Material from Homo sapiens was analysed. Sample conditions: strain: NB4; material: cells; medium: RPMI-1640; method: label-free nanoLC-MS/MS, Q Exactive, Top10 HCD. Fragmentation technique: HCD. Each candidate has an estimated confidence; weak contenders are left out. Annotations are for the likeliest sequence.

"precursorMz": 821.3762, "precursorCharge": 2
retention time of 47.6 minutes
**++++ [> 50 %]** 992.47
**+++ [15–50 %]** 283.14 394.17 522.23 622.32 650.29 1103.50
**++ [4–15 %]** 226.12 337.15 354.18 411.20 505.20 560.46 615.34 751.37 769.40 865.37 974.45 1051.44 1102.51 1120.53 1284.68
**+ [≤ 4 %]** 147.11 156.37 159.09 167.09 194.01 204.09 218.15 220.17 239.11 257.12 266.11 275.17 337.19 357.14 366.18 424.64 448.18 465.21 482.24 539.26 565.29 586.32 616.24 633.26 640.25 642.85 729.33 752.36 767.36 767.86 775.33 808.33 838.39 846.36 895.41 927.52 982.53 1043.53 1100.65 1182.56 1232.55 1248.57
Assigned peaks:
147.11  y1 +K
218.15  y2 +A
565.29  y5 +PSY
622.32  y6 +G
751.37  y7 +E
838.39  y8 +S
895.41  y9 +G
992.47  y10 +P
1120.53  y11 +Q
1248.57  y12 +Q
266.11  b3 +[Gln->pyro-Glu]-QGP
394.17  b4 +Q
522.23  b5 +Q
650.29  b6 +Q
974.45  y10-18
1102.51  y11-18
1103.50  y11-17
505.20  b5-17
633.26  b6-17
729.33  b7-18
366.18  a4
226.12  int PQ
257.12  int QQ
283.14  int GPQ
354.18  int PQQ
411.20  int GPQQ
482.24  int PQQQ
Possible peptides:
  [Gln->pyro-Glu]-QGPQQQPGSEGPSYAK (99%)
Modifications: cyclisation to pyroglutamate on the N-terminus
Elemental formula: C70H104N20O26
Source protein: Mitochondrial import inner membrane translocase subunit TIM50 (TIMM50, Q3ZCQ8)
Location: 49-64
Observed mass: 1640.738 Da